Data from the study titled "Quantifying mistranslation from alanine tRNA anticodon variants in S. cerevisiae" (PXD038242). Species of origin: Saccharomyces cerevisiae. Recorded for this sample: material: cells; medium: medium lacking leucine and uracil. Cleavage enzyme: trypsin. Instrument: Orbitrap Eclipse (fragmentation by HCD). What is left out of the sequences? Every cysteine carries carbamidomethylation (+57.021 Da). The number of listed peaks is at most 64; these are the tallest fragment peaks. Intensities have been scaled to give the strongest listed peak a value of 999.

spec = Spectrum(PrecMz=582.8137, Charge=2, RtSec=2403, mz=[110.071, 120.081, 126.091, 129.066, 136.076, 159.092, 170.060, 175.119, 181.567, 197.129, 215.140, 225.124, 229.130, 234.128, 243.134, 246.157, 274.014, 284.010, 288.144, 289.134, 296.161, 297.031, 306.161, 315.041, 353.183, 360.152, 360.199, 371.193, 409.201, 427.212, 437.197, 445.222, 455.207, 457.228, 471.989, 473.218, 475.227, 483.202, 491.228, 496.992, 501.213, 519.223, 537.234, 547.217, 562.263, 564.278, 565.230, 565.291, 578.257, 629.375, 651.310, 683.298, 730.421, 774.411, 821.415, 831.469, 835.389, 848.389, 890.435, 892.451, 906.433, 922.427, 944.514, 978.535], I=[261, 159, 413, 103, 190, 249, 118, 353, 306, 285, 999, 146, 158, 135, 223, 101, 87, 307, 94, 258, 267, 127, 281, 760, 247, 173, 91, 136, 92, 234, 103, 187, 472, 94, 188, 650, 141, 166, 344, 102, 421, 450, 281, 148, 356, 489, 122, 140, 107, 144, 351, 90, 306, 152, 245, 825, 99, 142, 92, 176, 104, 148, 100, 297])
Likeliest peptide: WFTTNK[Acetyl]K[Acetyl]R
ID confidence: 90%
Mods: acetylation on K6 and acetylation on K7 | Formula: C54H81N15O14 | Calculated monoisotopic mass: 1163.6087 Da | Mass error: +3.5 ppm | Matched intensity: 19% | Cleavages seen: 5 of 7 | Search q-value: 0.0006 | Neutral mass: 1163.613 Da
Fragment matches: Imm-F = 120.081, Imm-K(ac)-NH3 = 126.091, Imm-W = 159.092, y1 = 175.119, a2 = 306.161, y4 = 629.375, y5 = 730.421, y6 = 831.469, y7 = 978.535